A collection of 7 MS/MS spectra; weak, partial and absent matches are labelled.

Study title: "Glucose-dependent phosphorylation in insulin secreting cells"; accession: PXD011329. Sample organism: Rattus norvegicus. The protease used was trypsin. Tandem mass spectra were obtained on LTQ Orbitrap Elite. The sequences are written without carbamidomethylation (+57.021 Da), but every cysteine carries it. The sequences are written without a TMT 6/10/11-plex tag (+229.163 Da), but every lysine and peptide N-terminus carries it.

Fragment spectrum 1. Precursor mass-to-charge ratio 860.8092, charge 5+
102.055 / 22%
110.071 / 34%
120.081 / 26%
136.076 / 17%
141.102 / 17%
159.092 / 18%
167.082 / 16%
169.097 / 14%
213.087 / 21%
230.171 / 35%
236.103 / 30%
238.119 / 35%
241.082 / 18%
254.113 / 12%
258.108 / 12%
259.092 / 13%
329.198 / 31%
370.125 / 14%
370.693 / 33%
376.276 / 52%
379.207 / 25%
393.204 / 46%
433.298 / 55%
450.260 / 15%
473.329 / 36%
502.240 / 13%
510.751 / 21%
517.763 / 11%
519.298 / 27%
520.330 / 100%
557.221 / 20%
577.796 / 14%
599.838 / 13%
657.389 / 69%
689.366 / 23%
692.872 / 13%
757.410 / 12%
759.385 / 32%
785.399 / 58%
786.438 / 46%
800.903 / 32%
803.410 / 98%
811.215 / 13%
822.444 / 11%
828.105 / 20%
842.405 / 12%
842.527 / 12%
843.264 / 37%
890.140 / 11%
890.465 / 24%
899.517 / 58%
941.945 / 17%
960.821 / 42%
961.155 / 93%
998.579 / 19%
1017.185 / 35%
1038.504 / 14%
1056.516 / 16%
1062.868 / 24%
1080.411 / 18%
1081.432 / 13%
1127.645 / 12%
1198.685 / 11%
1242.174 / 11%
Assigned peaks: 102.055 = imm E | 110.071 = imm H | 120.081 = imm F | 136.076 = imm Y | 141.102 = internal-PA-CO | 159.092 = imm W | 169.097 = internal-PA | 213.087 = internal-PD | 230.171 = cleaved tag | 258.108 = internal-ADA | 329.198 = y4²⁺ | 376.276 = y1 | 433.298 = y2 | 450.260 = y6²⁺ | 519.298 = b3 | 520.330 = y3 | 599.838 = y9²⁺ | 657.389 = y4 | 689.366 = b5-H3PO4 | 692.872 = y11²⁺ | 786.438 = y5 | 800.903 = y13²⁺ | 803.410 = b6-H3PO4 | 828.105 = y18³⁺ | 890.140 = y19³⁺ | 899.517 = y6 | 960.821 = y21³⁺ | 961.155 = y21³⁺ M+1 | 998.579 = y7 | 1127.645 = y8 | 1198.685 = y9
Top candidate: TTSTS(ph)NPSS(ph)PAPDWYKDFVTDADAEVLEHSGK
Confidence in the match: tentative
Could also be: TTST(ph)SNPSS(ph)PAPDWYKDFVTDADAEVLEHSGK [doubtful]; TTSTS(ph)NPS(ph)SPAPDWYKDFVTDADAEVLEHSGK [doubtful]; TTST(ph)SNPS(ph)SPAPDWYKDFVTDADAEVLEHSGK [doubtful]
The fragments leave the site open.
Protein match: Transcriptional regulator ATRX (Atrx, A0A8I6GFB1)

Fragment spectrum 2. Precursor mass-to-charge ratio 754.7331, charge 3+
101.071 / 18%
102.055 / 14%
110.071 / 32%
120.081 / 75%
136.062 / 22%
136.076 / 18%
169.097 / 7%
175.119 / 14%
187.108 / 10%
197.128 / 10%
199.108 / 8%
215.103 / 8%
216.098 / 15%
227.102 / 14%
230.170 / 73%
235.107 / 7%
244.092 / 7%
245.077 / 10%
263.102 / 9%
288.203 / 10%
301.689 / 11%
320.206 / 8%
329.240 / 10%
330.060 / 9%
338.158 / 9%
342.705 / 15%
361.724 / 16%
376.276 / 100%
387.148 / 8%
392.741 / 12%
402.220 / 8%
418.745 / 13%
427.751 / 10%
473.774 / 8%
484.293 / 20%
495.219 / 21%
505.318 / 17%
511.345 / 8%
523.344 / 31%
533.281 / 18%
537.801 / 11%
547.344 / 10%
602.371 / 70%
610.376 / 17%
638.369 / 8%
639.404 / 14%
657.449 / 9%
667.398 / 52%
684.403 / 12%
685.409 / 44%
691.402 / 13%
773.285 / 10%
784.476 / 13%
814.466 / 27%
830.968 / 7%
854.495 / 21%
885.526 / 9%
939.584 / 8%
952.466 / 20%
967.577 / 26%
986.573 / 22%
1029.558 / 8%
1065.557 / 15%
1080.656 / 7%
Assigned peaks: 101.071 = imm Q | 102.055 = imm E | 230.170 = cleaved tag | 301.689 = y3²⁺ | 329.240 = b1 | 376.276 = y1 | 392.741 = y5-H3PO4²⁺ | 505.318 = y2 | 511.345 = b3-H3PO4 | 602.371 = y3 | 639.404 = b4-H3PO4 | 685.409 = y4-H3PO4 | 784.476 = y5-H3PO4 | 854.495 = b6-H3PO4 | 885.526 = y6-H3PO4 | 952.466 = b6 | 967.577 = b7-H3PO4 | 986.573 = y7-H3PO4 | 1065.557 = b7 | 1080.656 = b8-H3PO4
Top candidate: VIS(ph)QTNLITTVT(ph)PEK
Confidence in the match: fairly confident

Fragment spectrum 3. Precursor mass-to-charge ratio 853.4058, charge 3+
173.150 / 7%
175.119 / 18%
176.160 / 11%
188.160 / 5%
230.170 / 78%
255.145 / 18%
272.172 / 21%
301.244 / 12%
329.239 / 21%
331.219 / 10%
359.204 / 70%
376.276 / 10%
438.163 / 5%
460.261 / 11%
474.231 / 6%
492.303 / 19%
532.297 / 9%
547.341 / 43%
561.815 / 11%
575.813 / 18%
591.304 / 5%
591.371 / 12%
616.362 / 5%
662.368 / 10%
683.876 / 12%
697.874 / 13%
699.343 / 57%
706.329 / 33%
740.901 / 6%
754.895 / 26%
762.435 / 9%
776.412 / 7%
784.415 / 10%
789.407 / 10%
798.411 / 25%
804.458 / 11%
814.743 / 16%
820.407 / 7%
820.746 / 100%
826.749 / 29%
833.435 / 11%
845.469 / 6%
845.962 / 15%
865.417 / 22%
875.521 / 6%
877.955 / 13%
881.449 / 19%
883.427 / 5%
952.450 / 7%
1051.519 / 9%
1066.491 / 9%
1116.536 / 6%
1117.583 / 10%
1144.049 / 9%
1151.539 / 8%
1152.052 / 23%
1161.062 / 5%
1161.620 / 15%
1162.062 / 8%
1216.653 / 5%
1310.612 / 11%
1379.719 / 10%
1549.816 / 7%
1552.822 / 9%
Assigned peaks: 175.119 = y1 | 230.170 = cleaved tag | 255.145 = y2-NH3 | 272.172 = y2 | 331.219 = b1 | 359.204 = y3 | 460.261 = b2 | 474.231 = y4 | 532.297 = b5²⁺ | 575.813 = b6²⁺ | 591.304 = b3 | 697.874 = b8²⁺ | 699.343 = y6 | 706.329 = b4 | 754.895 = b9²⁺ | 789.407 = b10-H2O²⁺ | 798.411 = b10²⁺ | 820.746 = p-H3PO4³⁺ | 865.417 = y8-H3PO4 | 877.955 = y14-H3PO4²⁺ | 881.449 = b12-H3PO4²⁺ | 952.450 = y9-H3PO4 | 1051.519 = b15-H3PO4²⁺ | 1066.491 = y10-H3PO4 | 1310.612 = y12-H3PO4
Top candidate: TEMDKSPFNSPS(ph)PQDSPR
Confidence in the match: leaning
Could also be: TEMDKSPFNS(ph)PSPQDSPR [doubtful]
The fragments leave the site open.
Protein match: Nuclear factor 1 (Nfic, A0A8I5Y8C6)

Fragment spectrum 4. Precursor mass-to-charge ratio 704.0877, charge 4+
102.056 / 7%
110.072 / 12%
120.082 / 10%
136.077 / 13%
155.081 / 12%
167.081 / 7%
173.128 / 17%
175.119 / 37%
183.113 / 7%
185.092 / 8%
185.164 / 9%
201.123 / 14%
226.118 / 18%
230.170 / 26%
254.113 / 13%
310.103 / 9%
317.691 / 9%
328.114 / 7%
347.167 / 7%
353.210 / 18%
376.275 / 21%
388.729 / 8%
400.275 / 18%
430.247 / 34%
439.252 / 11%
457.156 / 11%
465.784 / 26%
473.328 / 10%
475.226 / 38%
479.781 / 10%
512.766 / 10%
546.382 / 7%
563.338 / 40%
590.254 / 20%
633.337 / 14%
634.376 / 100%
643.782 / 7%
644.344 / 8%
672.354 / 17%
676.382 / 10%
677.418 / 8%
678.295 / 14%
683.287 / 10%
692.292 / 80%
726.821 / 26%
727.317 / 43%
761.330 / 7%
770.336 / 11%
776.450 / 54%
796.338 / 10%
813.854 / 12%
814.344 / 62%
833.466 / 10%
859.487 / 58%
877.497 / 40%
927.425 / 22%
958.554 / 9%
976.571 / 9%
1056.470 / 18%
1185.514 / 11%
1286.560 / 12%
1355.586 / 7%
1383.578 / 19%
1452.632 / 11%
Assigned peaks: 102.056 = imm E | 110.072 = imm H | 136.077 = imm Y | 167.081 = internal-SP-H2O | 173.128 = internal-TV-CO | 175.119 = y1 | 183.113 = internal-TV-H2O | 185.092 = internal-SP | 201.123 = internal-TV | 230.170 = cleaved tag | 347.167 = y3 | 400.275 = b2 | 475.226 = y4 | 563.338 = b3 | 590.254 = y5 | 634.376 = b4 | 643.782 = y11²⁺ | 678.295 = y12-H3PO4²⁺ | 726.821 = y13-H3PO4²⁺ | 727.317 = y6 | 770.336 = y14-H3PO4²⁺ | 776.450 = b6 | 796.338 = y7-H2O | 813.854 = y15-H3PO4²⁺ | 814.344 = y7 | 859.487 = b7-H2O | 877.497 = b7 | 927.425 = y8 | 958.554 = b8-H2O | 976.571 = b8 | 1056.470 = y9 | 1185.514 = y10 | 1286.560 = y11 | 1355.586 = y12-H3PO4 | 1452.632 = y13-H3PO4
Top candidate: GLYAAATVISSPS(ph)TEELSHDQGDR
Confidence in the match: confident
Protein match: Rap guanine nucleotide exchange factor 2 (Rapgef2, F1M386)

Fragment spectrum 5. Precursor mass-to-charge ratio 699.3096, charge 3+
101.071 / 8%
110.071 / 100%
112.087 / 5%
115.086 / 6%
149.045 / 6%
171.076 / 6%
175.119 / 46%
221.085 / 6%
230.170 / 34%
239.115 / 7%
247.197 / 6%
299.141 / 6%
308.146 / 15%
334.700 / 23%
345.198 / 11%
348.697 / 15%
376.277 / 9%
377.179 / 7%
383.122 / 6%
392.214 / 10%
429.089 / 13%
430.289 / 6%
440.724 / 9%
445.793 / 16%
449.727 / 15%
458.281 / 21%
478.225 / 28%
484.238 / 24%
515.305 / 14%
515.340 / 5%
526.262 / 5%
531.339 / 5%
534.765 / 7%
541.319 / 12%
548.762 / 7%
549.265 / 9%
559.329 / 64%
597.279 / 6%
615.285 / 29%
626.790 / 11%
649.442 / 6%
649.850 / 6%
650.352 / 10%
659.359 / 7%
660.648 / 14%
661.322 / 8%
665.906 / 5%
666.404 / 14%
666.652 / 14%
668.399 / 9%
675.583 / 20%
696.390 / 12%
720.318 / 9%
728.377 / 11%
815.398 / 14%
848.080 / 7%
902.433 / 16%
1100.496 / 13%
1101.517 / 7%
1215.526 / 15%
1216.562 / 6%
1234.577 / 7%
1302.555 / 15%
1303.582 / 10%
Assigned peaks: 110.071 = imm H | 112.087 = imm R-NH3 | 175.119 = y1 | 230.170 = cleaved tag | 239.115 = internal-TH | 299.141 = y5-H2O²⁺ | 308.146 = y5²⁺ | 345.198 = b1 | 348.697 = b4²⁺ | 377.179 = y3 | 392.214 = b5²⁺ | 430.289 = a2 | 440.724 = b6-H2O²⁺ | 449.727 = b6²⁺ | 458.281 = b2 | 478.225 = y4 | 484.238 = b7-H3PO4²⁺ | 531.339 = a3 | 541.319 = b3-H2O | 548.762 = b8-H3PO4²⁺ | 549.265 = b8-H3PO4²⁺ M+1 | 559.329 = b3 | 597.279 = y5-H2O | 615.285 = y5 | 666.652 = p-H3PO4³⁺ | 696.390 = b4 | 720.318 = y13-H3PO4²⁺ | 815.398 = y7 | 902.433 = y8 | 1100.496 = y10-H3PO4 | 1215.526 = y11-H3PO4 | 1302.555 = y12-H3PO4
Top candidate: DLTHSDS(ph)ESSLHTSDR
Confidence in the match: confident

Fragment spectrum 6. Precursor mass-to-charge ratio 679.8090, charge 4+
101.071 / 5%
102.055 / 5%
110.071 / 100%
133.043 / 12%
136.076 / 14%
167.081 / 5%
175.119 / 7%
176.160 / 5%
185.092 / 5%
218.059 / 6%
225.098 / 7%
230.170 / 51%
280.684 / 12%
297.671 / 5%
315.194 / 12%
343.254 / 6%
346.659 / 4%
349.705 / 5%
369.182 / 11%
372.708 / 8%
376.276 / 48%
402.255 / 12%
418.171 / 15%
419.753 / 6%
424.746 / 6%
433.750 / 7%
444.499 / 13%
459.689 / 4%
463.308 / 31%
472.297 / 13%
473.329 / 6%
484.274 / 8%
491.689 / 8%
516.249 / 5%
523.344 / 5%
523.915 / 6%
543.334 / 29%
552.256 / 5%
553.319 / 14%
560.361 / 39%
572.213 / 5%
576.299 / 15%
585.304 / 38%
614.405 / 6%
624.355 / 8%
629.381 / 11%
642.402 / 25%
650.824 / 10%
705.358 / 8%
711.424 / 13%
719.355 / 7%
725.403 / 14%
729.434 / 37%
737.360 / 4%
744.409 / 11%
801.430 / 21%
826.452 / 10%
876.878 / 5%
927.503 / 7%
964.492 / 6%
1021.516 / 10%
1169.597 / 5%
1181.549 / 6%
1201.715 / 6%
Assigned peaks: 102.055 = imm E | 110.071 = imm H | 133.043 = imm C(cam) | 136.076 = imm Y | 167.081 = internal-PS-H2O | 185.092 = internal-PS | 218.059 = internal-CG | 225.098 = internal-SH | 230.170 = cleaved tag | 280.684 = y3²⁺ | 315.194 = y4-H3PO4²⁺ | 343.254 = b1 | 372.708 = y5-H3PO4²⁺ | 376.276 = y1 | 424.746 = b6-H2O²⁺ | 433.750 = b6²⁺ | 463.308 = y2 | 472.297 = b2 | 484.274 = b7²⁺ | 543.334 = b3 | 552.256 = b13³⁺ | 560.361 = y3 | 576.299 = b9-H2O²⁺ | 585.304 = b9²⁺ | 614.405 = a4 | 629.381 = y4-H3PO4 | 642.402 = b4 | 650.824 = b10²⁺ | 711.424 = b5-H2O | 719.355 = b11²⁺ | 729.434 = b5 | 744.409 = y5-H3PO4 | 801.430 = y6-H3PO4 | 876.878 = y14-H3PO4²⁺ | 964.492 = y7-H3PO4 | 1021.516 = y8-H3PO4 | 1169.597 = b9 | 1181.549 = y9-H3PO4
Top candidate: LEAVSHTSDMHCGYGDS(ph)PSK
Confidence in the match: confident
Protein match: Adenylyl cyclase-associated protein 1 (Cap1, Q08163)

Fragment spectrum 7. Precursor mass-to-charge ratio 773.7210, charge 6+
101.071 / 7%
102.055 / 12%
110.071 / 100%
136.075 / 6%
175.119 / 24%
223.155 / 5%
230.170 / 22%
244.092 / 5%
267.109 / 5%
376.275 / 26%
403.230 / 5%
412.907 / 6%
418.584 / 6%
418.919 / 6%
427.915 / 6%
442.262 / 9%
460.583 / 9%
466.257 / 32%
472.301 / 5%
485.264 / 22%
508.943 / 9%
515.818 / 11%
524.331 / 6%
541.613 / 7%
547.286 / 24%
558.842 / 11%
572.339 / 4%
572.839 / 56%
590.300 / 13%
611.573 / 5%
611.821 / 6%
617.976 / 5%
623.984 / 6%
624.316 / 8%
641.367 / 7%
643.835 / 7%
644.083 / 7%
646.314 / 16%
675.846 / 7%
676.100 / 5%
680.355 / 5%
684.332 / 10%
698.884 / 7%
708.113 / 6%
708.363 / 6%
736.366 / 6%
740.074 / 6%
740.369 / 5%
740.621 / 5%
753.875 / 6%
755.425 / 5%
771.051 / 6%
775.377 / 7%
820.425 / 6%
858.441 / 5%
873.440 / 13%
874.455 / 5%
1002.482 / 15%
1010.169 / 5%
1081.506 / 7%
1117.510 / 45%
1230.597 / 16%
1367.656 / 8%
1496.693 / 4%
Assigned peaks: 101.071 = imm Q | 102.055 = imm E | 110.071 = imm H | 175.119 = y1 | 230.170 = cleaved tag | 244.092 = internal-NE | 267.109 = internal-EH | 403.230 = y3 | 427.915 = b7³⁺ | 466.257 = b8³⁺ | 472.301 = b4²⁺ | 485.264 = b9³⁺ | 508.943 = b10³⁺ | 515.818 = b5²⁺ | 547.286 = b11³⁺ | 572.839 = b6²⁺ | 590.300 = b12³⁺ | 623.984 = b13³⁺ | 624.316 = b13³⁺ M+1 | 641.367 = b7²⁺ | 646.314 = y5 | 684.332 = y11²⁺ | 698.884 = b8²⁺ | 820.425 = b11²⁺ | 873.440 = y7 | 1002.482 = y8 | 1010.169 = b21³⁺ | 1117.510 = y9 | 1230.597 = y10 | 1367.656 = y11 | 1496.693 = y12
Top candidate: KELNSNHDGADETSEKEQQEAIEHIDEVQNEIDR
Confidence in the match: confident